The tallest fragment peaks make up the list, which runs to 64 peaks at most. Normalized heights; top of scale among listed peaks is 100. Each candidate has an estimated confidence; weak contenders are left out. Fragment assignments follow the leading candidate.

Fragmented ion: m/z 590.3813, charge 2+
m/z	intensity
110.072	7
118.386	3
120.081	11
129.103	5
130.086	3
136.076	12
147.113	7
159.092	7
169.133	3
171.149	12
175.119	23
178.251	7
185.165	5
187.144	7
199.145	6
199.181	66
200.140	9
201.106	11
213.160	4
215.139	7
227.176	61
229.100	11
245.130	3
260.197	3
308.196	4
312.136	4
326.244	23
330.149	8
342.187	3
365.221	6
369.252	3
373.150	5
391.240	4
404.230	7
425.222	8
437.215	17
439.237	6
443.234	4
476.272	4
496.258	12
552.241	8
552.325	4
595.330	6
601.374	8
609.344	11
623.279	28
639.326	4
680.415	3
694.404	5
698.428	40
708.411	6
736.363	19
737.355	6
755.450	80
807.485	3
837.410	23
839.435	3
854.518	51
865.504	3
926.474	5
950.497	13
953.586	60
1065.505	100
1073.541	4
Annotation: 147.113 (y1 +K); 260.197 (y2 +I); 391.240 (y3 +M); 601.374 (y5 +PL); 698.428 (y6 +P); 755.450 (y7 +G); 854.518 (y8 +V); 953.586 (y9 +V); 227.176 (b2 +II); 326.244 (b3 +V); 129.103 (y1-H2O); 130.086 (y1-NH3); 199.181 (a2); 171.149 (internal VV-CO); 185.165 (internal IV-CO); 199.145 (internal VV); 213.160 (internal IV); 245.130 (internal LM); 308.196 (internal PPL); 342.187 (internal PLM); 365.221 (internal GPPL); 369.252 (internal IVVG); 439.237 (internal PPLM); 552.325 (internal PPLMI)
Best hit: IIVVGPPLMIK
Conf.: confident
Lower-ranked matches: -
Mods: none
Molecular formula: C57H102N12O12S
Calculated monoisotopic mass: 1178.7461 Da
Intensity explained: 52%
Bonds covered: 8 of 10
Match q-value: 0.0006
Observed mass: 1178.748 Da

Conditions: The sample comes from Moorella thermoacetica ATCC 39073. Experimental condition: strain: ATCC 39073. The proteins underwent trypsin digestion. The fragmentation method was HCD, and the measurements were made on Orbitrap Fusion Lumos.